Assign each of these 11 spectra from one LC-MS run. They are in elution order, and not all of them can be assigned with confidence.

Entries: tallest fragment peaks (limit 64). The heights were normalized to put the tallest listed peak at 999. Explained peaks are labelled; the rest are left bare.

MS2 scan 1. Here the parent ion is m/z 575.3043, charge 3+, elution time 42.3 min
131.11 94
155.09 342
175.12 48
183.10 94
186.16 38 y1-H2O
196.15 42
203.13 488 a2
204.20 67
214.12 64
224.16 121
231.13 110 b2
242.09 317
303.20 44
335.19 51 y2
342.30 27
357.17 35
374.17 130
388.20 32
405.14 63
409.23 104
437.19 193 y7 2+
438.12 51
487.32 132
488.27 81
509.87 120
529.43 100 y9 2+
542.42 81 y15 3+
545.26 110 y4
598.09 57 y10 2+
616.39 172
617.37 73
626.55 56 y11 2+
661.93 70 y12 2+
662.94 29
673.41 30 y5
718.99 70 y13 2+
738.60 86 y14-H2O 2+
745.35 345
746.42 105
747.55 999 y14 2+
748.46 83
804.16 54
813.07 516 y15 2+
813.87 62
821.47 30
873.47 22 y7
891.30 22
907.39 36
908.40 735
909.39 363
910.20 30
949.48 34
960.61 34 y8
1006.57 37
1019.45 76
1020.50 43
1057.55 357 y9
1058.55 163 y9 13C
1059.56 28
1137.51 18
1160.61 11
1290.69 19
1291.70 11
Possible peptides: {"VMGNAGHPSSLKPIMK[Carbamidomethyl]": 0.60, "VMGNAGHPSSLKPIM[Carbamidomethyl]K": 0.10}

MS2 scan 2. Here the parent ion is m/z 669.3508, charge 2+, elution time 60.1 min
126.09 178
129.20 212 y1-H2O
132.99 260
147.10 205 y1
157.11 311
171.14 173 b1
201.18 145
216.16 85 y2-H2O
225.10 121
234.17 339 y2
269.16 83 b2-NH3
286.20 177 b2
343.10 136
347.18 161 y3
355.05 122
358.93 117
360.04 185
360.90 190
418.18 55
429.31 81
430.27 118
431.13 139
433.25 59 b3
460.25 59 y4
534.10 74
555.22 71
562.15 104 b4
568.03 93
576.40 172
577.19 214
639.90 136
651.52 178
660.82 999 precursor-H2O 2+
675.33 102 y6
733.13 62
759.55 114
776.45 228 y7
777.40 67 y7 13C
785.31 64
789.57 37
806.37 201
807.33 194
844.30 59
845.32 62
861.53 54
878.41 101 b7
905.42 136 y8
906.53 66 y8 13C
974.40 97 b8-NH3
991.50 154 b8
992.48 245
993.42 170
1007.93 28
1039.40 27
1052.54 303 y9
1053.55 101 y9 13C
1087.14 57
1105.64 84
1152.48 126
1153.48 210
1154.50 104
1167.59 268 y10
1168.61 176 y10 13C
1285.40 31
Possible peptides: {"[Acetyl]-KDFETSQLLSK": 0.90}
Mods: acetylation on the N-terminus; Formula: C59H96N14O21

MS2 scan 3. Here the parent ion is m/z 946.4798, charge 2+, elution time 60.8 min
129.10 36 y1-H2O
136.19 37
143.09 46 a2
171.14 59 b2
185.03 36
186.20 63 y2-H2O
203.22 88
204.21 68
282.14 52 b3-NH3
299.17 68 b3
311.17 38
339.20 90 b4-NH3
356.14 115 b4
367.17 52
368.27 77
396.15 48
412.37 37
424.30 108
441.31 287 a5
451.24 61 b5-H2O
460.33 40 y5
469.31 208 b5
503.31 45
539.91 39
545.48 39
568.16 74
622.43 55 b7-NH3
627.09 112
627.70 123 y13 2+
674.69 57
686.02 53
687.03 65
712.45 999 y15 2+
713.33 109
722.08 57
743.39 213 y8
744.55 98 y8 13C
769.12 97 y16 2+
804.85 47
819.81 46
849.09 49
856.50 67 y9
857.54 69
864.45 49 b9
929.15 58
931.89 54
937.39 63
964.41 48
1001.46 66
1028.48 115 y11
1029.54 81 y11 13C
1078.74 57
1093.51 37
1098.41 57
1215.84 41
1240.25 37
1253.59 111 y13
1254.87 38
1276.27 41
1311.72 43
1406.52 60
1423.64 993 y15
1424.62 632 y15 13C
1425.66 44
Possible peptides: {"GLQGLP[Oxidation]GPQGDIGPEGAQGK": 0.75}

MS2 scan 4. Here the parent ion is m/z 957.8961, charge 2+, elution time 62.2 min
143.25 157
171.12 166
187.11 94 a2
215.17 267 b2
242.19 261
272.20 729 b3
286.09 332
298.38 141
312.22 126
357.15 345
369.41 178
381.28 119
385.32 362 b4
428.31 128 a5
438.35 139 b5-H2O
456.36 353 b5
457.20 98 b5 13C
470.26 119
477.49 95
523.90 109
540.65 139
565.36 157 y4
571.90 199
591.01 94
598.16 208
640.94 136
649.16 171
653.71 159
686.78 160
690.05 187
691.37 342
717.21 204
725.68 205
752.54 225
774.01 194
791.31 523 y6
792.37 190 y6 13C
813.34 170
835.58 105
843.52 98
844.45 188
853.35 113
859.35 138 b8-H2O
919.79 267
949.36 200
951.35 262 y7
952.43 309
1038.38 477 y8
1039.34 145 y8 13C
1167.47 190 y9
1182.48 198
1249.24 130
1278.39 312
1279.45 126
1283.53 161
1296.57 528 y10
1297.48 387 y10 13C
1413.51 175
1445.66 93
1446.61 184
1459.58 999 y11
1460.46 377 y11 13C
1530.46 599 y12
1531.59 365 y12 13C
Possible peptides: {"DVGLAYT[Formyl]ESC[Carbamidomethyl]PEC[Carbamidomethyl]TER": 0.90}
Mods: formylation on T7, carbamidomethylation on C10 and carbamidomethylation on C13; Formula: C77H119N21O32S2

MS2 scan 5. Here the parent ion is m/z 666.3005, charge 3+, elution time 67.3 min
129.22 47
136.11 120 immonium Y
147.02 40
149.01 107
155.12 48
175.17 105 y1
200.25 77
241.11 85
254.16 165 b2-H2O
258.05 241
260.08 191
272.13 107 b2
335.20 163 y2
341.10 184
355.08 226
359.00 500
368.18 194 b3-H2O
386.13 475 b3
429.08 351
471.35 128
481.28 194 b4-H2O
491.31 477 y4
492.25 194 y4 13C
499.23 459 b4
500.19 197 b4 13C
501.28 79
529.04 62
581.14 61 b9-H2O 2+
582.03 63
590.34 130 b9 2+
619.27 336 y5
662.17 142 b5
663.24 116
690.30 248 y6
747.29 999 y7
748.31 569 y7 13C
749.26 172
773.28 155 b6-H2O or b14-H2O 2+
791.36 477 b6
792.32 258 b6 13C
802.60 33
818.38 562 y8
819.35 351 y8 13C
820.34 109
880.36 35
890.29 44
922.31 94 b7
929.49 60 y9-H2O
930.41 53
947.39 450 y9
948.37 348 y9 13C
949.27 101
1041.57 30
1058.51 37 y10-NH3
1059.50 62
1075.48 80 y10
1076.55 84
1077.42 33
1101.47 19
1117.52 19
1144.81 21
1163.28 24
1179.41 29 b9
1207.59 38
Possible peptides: {"[Acetyl]-TQNIYEMQEAGAQGVC[Carbamidomethyl]R": 0.90}
Mods: acetylation on the N-terminus and carbamidomethylation on C16; Formula: C81H129N25O30S2

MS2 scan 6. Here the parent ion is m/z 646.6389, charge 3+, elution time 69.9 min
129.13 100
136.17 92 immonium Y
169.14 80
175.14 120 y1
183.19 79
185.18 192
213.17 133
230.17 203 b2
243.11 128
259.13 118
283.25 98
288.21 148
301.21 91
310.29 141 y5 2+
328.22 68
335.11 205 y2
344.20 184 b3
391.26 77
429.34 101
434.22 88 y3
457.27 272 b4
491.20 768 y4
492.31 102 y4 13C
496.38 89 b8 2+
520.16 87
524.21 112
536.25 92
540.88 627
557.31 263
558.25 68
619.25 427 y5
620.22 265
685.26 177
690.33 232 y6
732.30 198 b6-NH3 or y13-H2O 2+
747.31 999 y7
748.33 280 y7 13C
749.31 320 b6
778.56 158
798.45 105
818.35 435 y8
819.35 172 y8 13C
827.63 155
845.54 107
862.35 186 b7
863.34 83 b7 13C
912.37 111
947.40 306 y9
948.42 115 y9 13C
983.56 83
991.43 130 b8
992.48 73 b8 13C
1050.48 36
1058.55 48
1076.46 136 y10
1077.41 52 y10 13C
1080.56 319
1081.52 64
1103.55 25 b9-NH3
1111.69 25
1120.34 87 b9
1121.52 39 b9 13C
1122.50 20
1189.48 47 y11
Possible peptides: {"TQNIYELQ[Deamidated]EAGAQGVC[Carbamidomethyl]R": 0.98}
Mods: deamidation on Q8 and carbamidomethylation on C16; Formula: C80H128N24O30S

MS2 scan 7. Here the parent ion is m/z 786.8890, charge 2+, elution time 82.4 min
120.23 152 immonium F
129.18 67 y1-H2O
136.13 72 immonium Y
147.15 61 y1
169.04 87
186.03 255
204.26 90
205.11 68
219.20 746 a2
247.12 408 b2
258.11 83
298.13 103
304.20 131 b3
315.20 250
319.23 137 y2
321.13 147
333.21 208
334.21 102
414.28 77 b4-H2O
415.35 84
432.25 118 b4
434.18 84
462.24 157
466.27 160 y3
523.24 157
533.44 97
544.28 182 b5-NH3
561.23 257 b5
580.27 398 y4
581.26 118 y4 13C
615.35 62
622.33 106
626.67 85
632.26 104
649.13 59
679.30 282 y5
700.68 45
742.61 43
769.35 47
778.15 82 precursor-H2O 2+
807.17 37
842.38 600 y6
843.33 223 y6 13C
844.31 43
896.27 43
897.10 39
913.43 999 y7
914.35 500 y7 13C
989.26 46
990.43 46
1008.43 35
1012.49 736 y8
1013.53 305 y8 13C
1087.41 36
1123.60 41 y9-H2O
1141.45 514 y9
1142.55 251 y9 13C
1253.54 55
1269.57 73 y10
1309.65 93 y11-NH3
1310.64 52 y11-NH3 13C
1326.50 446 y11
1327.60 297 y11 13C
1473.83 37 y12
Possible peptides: {"VFGQEVAYVNFD[Carbamidomethyl]K": 0.70}

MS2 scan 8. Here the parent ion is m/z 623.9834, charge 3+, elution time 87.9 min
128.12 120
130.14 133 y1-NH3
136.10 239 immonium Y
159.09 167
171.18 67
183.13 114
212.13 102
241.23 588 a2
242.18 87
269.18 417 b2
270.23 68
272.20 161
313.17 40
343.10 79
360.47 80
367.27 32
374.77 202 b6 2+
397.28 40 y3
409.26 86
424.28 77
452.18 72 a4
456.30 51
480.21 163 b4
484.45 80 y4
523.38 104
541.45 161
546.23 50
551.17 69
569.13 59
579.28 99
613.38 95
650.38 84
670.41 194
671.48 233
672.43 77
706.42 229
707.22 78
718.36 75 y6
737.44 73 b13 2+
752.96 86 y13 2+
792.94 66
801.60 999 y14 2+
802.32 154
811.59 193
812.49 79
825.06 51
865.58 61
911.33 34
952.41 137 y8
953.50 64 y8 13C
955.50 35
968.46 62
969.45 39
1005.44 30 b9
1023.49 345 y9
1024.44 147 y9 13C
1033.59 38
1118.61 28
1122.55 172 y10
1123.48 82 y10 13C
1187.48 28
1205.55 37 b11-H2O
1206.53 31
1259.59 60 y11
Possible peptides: {"[Delta:H(2)C(2)]-IEPNMHVASFAYSHIK": 0.85}
Mods: an acetaldehyde adduct on the N-terminus

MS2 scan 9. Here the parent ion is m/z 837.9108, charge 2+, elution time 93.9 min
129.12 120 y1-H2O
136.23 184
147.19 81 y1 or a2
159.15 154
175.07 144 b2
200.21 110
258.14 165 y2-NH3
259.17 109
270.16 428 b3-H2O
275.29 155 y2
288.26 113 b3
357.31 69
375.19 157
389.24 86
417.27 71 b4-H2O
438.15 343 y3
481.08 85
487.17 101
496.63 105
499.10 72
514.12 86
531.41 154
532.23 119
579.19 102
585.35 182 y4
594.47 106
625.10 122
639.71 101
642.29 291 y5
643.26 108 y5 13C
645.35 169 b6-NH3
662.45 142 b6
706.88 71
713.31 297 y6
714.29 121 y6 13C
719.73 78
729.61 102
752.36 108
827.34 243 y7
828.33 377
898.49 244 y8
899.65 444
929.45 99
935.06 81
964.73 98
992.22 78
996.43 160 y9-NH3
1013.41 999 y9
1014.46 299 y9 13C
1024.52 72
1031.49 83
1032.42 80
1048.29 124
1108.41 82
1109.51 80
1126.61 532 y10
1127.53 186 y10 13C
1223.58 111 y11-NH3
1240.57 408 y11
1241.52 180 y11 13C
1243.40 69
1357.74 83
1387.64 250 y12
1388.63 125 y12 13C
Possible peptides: {"SSIFNLN[Deamidated]ANAGFYQK": 0.50, "SSIFNLNAN[Deamidated]AGFYQK": 0.45}

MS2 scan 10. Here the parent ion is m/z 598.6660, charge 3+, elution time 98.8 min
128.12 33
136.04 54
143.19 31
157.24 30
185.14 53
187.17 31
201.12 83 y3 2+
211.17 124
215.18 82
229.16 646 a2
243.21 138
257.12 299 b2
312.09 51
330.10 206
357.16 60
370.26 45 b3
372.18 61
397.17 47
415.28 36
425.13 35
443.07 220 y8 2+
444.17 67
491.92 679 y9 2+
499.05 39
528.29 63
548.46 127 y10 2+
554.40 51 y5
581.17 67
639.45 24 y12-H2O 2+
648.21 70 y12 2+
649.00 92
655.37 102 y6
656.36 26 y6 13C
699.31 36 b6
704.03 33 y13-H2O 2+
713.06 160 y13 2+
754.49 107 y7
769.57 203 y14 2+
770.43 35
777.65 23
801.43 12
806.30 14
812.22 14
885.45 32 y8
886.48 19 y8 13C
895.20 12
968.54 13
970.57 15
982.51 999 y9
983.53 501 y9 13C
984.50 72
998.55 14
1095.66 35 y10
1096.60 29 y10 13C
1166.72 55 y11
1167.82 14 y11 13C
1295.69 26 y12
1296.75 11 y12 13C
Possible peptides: {"[Acetyl]-TIIEEAIPMVTGPKPR": 0.70}

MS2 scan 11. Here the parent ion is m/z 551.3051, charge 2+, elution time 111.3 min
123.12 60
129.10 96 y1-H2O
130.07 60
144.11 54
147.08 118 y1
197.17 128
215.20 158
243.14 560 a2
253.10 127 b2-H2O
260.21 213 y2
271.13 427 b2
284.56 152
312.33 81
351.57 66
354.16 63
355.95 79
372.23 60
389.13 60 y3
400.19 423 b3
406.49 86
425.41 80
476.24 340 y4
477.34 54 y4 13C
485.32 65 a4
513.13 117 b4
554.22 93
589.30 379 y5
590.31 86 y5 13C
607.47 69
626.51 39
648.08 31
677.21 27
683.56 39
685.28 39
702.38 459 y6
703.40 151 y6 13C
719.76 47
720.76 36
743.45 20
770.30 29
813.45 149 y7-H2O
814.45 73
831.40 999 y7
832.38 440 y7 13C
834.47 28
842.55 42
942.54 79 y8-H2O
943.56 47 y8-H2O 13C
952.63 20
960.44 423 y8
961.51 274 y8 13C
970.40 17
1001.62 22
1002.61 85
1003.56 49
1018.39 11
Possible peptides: {"[Acetyl]-VEEILSELK": 0.80}

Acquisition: The sample under study is from Danio rerio. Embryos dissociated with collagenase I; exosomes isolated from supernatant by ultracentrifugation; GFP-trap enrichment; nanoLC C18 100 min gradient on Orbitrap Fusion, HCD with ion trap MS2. Conditions of this sample: material: extracellular vesicles. Digestion: trypsin. The measurements used LTQ Orbitrap as the mass spectrometer and HCD for fragmentation. Fragment masses are of low resolution, good to about 0.5 m/z.